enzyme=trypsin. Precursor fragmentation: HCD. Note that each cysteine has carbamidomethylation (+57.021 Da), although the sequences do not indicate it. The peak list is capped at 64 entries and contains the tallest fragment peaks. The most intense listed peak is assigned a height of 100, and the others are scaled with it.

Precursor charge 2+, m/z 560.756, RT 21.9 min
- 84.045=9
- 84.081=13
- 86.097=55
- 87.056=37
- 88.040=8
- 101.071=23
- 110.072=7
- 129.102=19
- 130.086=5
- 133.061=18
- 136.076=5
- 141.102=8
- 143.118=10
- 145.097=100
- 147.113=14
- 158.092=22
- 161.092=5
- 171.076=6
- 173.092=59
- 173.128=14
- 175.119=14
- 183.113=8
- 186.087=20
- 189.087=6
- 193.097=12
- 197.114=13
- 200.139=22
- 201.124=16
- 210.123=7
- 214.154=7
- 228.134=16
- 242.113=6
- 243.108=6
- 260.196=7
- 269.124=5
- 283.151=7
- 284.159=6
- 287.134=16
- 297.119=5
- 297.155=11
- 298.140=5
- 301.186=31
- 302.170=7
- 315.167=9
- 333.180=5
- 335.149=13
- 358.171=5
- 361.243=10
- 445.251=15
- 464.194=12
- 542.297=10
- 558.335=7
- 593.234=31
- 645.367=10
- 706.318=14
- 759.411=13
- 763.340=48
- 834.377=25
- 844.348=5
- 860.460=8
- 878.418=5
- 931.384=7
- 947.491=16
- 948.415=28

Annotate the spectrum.
E-18 immonium 84.045
L/I immonium 86.097
N immonium 87.056
a2 145.097
y1-17 158.092
b2 173.092
y1 175.119
int. AN 186.087
int. NAG 243.108
b3-18 269.124
b3 287.134
y2 335.149
b4 358.171
y3 464.194
y4 593.234
y5 706.318
y6 763.340
y7 834.377
y8-17 931.384
y8 948.415

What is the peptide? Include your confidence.
TANAGIEECR, 99%

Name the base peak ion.
m/z 145.097: a2, the first 2 residues (TA), charge 1+, minus CO.

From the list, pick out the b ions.
b2, b3 and b4.

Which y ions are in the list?
y1, y2, y3, y4, y5, y6, y7 and y8.

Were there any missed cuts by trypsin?
No site was missed.